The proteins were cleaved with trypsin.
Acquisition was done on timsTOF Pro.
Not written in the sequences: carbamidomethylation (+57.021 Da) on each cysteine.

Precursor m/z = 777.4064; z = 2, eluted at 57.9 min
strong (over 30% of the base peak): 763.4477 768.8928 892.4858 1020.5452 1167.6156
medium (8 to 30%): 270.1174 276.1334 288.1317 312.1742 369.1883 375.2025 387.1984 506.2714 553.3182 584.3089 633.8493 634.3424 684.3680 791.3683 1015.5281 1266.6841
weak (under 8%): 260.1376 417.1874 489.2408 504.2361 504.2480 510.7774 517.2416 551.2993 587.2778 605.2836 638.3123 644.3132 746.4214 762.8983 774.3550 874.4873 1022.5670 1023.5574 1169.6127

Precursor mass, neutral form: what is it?
The m/z less the proton mass (1.00728), all multiplied by 2, is 1552.798 Da.

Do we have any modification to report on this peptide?
Nope.

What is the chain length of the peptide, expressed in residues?
Residue count: 12.

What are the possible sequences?
1. WTVFQEPIQLHR: 99%

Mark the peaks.
260.14 (a(2)), 270.12 (b(2)-H2O), 276.13 (int FQ), 288.13 (b(2)), 312.17 (y(2)), 369.19 (b(3)-H2O), 387.20 (b(3)), 504.24 (int VFQE), 510.78 (y(8)^2+), 553.32 (y(4)), 584.31 (y(9)^2+), 633.85 (y(10)^2+), 644.31 (b(5)-H2O), 684.37 (y(11)^2+), 746.42 (y(6)-NH3), 763.45 (y(6)), 768.89 (prec-NH3^2+), 791.37 (b(6)), 874.49 (y(7)-H2O), 892.49 (y(7)), 1020.55 (y(8)), 1167.62 (y(9)), 1266.68 (y(10))

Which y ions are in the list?
y2, y4, y6, y7, y8, y9, y10 and y11.

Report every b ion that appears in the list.
b2, b3 and b6.